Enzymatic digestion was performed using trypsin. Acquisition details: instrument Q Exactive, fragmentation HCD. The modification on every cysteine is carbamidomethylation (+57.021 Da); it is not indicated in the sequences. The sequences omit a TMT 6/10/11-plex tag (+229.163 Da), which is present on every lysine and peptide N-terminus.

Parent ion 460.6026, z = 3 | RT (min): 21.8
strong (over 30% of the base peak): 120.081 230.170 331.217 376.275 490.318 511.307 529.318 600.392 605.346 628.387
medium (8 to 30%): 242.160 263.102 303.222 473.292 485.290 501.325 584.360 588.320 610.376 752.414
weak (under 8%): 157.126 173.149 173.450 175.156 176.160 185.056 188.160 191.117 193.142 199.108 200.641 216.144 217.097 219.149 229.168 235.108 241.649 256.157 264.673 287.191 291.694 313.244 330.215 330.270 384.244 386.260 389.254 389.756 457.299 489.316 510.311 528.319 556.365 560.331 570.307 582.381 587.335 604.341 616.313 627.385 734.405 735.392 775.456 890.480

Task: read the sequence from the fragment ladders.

The 3+ precursor ion, m/z 460.6026, has neutral mass 1378.786 Da.

y-ion ladder, read starting at the C-terminus, from H2O plus a proton (19.018):
y1 376.275: +357.257 = K(+229.16)
y2 490.318: +114.043 = N
y3 605.346: +115.028 = D
y4 752.414: +147.068 = F
Remaining mass between the last y ion and MH+: 627.38 = a gap, not read here

For the b series, read from the N-terminus and start from a proton (1.007):
b1 331.217: +330.210 = T with the terminal +229.16
b3 529.318: +198.101 = maybe P + T; order not shown
b4 628.387: +99.069 = V
b5 775.456: +147.069 = F
b6 890.480: +115.024 = D
Remainder from the last b ion to MH+ minus water: 471.30 = maybe K(+229.16) + N; order not shown

So far the sequence reads T<198.101>VFDNK, with masses in place of the unread parts.

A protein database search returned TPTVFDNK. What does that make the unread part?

PT accounts for the 198.101 gap (calc. 198.100).
Whole peptide: calculated 1378.786 Da, measured 1378.786.

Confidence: 99%
Peaks accounted for: 120.081 [imm(F)], 199.108 [int(PT)], 230.170 [tag ion], 235.108 [int(FD-CO)], 263.102 [int(FD)], 303.222 [a1], 331.217 [b1], 376.275 [y1], 473.292 [y2-NH3], 490.318 [y2], 501.325 [a3], 511.307 [b3-H2O], 529.318 [b3], 587.335 [y3-H2O], 588.320 [y3-NH3], 600.392 [a4], 605.346 [y3], 610.376 [b4-H2O], 628.387 [b4], 734.405 [y4-H2O], 735.392 [y4-NH3], 752.414 [y4], 775.456 [b5], 890.480 [b6]